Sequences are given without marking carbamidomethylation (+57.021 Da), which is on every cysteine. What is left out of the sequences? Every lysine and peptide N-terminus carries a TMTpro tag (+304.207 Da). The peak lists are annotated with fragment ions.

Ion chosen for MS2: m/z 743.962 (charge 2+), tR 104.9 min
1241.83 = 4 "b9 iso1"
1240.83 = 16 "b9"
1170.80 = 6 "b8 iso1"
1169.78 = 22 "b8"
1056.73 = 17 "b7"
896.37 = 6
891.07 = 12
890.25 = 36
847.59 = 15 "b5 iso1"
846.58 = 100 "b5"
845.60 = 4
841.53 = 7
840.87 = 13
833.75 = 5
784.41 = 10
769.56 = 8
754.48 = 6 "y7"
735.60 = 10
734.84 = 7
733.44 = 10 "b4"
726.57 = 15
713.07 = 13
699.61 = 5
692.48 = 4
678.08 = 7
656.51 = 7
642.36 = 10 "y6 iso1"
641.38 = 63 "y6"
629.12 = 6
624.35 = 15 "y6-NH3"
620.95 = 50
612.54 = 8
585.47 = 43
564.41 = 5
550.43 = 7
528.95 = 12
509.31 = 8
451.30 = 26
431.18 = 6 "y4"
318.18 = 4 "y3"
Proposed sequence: TLTLLPLLANN - 0.99
Intensity explained: 47% | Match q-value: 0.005 | Source protein: S-arrestin (SAG, P10523) | Protein's organism: Homo sapiens | Order taken from the database: T1-L4, P6-L7

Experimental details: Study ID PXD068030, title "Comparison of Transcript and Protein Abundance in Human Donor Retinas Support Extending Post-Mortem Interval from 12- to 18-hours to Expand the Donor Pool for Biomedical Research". The sample comes from Homo sapiens. Sample conditions: material: retina (macular punch inferior to fovea); mixed in multiplex: post-mortem interval 12 h and 18 h, 7 donors; fraction: high pH fraction 33% acetonitrile. The enzyme used for digestion was trypsin. Acquired on Orbitrap Eclipse with CID. Fragment masses are of low resolution, good to about 0.5 m/z.